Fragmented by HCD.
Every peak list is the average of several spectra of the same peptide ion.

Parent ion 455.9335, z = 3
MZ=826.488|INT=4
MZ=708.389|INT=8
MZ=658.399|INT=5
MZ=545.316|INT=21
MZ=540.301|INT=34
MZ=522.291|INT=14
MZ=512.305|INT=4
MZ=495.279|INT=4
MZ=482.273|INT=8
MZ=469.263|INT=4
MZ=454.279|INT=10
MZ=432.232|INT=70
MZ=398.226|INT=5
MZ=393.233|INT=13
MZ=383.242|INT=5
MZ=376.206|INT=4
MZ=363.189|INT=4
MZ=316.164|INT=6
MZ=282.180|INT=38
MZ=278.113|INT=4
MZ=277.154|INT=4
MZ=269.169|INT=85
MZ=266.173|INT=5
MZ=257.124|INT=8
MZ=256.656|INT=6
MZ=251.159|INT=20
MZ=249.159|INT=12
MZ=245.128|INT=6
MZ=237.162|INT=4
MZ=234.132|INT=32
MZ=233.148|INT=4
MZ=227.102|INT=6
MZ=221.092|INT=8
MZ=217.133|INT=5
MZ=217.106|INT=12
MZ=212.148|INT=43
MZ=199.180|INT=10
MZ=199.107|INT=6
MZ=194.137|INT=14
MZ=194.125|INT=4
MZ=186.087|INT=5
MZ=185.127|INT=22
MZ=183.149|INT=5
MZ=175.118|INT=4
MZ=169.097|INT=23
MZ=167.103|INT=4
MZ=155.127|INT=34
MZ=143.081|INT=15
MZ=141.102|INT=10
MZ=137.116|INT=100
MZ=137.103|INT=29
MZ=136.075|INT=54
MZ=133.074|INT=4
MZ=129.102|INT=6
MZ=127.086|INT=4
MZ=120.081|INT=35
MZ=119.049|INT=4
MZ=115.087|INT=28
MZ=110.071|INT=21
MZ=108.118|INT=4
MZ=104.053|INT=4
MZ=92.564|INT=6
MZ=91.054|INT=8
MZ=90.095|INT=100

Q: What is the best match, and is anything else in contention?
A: AANK(+8)FPAIIYGGK(+8) (very high)

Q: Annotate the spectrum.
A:
137.116	y(1)-H2O
269.169	y(3)
432.232	y(4)
136.075	Y immonium
212.148	y(2)
282.180	PAI internal
120.081	F immonium
155.127	y(1)
540.301	b(5)
115.087	a(2)
169.097	PA internal
185.127	AI internal
545.316	y(5)
251.159	y(3)-H2O
143.081	b(2)
522.291	b(5)-H2O
194.137	y(2)-H2O
393.233	b(4)
249.159	IY-CO internal
141.102	PA-CO internal
221.092	YG internal
708.389	b(7)
257.124	b(3)
316.164	FPA internal
245.128	FP internal
398.226	NK(+8)F internal
658.399	y(6)
217.133	FP-CO internal
186.087	AN internal
376.206	b(4)-NH3
278.113	YGG internal
826.488	y(8)
512.305	a(5)
495.279	NK(+8)FP internal
469.263	ANK(+8)F internal
277.154	IY internal

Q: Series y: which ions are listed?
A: y1, y2, y3, y4, y5, y6 and y8.

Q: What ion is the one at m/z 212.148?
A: Ion y(2) is the peak at m/z 212.148: the last 2 residues (GK), charge 1+.

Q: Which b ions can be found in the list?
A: b2, b3, b4, b5 and b7.